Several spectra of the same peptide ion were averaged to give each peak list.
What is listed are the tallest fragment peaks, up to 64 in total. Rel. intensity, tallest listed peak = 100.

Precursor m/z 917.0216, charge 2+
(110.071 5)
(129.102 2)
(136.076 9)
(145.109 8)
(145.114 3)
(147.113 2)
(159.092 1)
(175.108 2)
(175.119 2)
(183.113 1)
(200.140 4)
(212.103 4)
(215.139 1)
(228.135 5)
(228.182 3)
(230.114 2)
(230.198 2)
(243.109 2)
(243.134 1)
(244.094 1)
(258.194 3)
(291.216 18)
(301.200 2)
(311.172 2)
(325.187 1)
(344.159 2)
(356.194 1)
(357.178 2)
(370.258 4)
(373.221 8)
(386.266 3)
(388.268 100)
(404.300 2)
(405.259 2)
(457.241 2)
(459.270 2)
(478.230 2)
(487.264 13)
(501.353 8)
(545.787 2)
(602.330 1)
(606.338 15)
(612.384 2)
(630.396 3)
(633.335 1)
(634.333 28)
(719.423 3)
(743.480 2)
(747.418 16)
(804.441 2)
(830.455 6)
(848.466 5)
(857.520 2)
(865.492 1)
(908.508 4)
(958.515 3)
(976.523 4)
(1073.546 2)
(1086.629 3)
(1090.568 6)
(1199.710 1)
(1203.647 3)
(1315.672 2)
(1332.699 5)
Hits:
1) (itraq4)-LDNFLTQNIEIPK(itraq4)	confident
Formula: C78[13C]6H137N19[15N]2O24
Cleavages seen: 12 of 12
Order not shown by the fragments: none
Identified fragments:
whole tag 145.109
int. NI-CO 200.140
int. TQ-H2O 212.103
int. LT 215.139
int. NI 228.135
int. TQ 230.114
a1 230.198
int. QN 243.109
int. IE 243.134
b1 258.194
y1 291.216
int. TQN 344.159
int. QNI 356.194
int. NIE 357.178
y2-H2O 370.258
b2 373.221
y2 388.268
int. LTQN 457.241
a3 459.270
b3 487.264
y3 501.353
a4 606.338
y4-H2O 612.384
y4 630.396
b4 634.333
a5 719.423
y5 743.480
b5 747.418
b6-H2O 830.455
b6 848.466
y6 857.520
prec-NH3(2+) 908.508
b7-H2O 958.515
b7 976.523
b8-NH3 1073.546
y8 1086.629
b8 1090.568
y9 1199.710
b9 1203.647
b10-NH3 1315.672
b10 1332.699

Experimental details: Species sampled: Plasmodium falciparum. These are HCD spectra.